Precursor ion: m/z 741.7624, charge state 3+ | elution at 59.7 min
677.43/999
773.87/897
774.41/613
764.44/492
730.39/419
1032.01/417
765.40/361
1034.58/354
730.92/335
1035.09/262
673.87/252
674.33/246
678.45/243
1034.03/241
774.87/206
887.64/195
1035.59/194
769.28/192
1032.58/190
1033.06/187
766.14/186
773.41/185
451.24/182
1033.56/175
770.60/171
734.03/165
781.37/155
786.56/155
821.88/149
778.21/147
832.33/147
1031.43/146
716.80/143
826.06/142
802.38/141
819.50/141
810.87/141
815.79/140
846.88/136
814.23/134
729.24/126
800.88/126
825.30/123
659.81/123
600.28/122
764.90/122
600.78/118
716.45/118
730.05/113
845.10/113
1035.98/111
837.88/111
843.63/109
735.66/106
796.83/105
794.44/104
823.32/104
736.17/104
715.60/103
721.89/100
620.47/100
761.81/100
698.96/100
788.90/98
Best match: [+304.2071]-K[+304.2071]C[+57.0215]TSNFLSPEK[+304.2071]
Estimated confidence: 0.90
Formula: C80[13C]21H166N18[15N]6O28S
Labelled peaks: 451.24 [y1]; 600.28 [b5 2+]; 673.87 [b6 2+]; 677.43 [y3]; 678.45 [y3 13C]; 730.39 [b7 2+]; 764.44 [y4]; 773.87 [b8 2+]

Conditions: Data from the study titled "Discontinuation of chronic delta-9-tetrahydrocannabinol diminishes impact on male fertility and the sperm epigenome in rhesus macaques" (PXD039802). Source organism: Macaca mulatta. Conditions of this sample: run type: fraction series; material: seminal fluid; mixed conditions: pre-THC, moderate THC, heavy THC and post-discontinuation samples plus pooled reference. Protease used: trypsin. Note that the instrument was Orbitrap Fusion. Expect fragment mass errors of up to 0.5 m/z.